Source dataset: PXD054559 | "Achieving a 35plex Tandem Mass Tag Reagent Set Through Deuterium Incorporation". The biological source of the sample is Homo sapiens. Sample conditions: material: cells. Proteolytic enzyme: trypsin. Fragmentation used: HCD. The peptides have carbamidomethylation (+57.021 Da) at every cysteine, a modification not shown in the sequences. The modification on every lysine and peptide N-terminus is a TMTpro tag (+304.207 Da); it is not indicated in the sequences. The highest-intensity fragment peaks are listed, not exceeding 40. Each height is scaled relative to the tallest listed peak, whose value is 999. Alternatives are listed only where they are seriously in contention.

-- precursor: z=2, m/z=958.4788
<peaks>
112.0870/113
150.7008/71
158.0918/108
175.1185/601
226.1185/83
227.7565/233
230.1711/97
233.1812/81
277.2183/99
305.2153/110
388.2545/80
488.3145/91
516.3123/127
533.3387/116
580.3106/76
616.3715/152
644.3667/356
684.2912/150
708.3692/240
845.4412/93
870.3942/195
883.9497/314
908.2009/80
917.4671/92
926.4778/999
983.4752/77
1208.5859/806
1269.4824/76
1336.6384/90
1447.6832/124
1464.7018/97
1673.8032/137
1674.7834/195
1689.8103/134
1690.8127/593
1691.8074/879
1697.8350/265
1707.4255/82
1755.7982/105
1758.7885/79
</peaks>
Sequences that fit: {"M(ox)QQPQISVYSGSDR": 0.99}
Matched intensity: 49%
Bond coverage: 7 of 13
Observed mass: 1914.943 Da
Order not shown by the fragments: P4-Q5, S7-V8, Y9-D13
Assignments:
<peaks>
112.0870/113 = imm. R-17
150.7008/71 = none
158.0918/108 = y1-17
175.1185/601 = y1
226.1185/83 = none
227.7565/233 = none
230.1711/97 = none
233.1812/81 = none
277.2183/99 = none
305.2153/110 = tag ion
388.2545/80 = none
488.3145/91 = none
516.3123/127 = none
533.3387/116 = none
580.3106/76 = b2
616.3715/152 = none
644.3667/356 = b3-64
684.2912/150 = y6
708.3692/240 = b3
845.4412/93 = none
870.3942/195 = y8
883.9497/314 = none
908.2009/80 = none
917.4671/92 = none
926.4778/999 = precursor-64^2
983.4752/77 = y9
1208.5859/806 = y11
1269.4824/76 = none
1336.6384/90 = y12
1447.6832/124 = y13-17
1464.7018/97 = y13
1673.8032/137 = none
1674.7834/195 = none
1689.8103/134 = none
1690.8127/593 = none
1691.8074/879 = none
1697.8350/265 = none
1707.4255/82 = none
1755.7982/105 = none
1758.7885/79 = none
</peaks>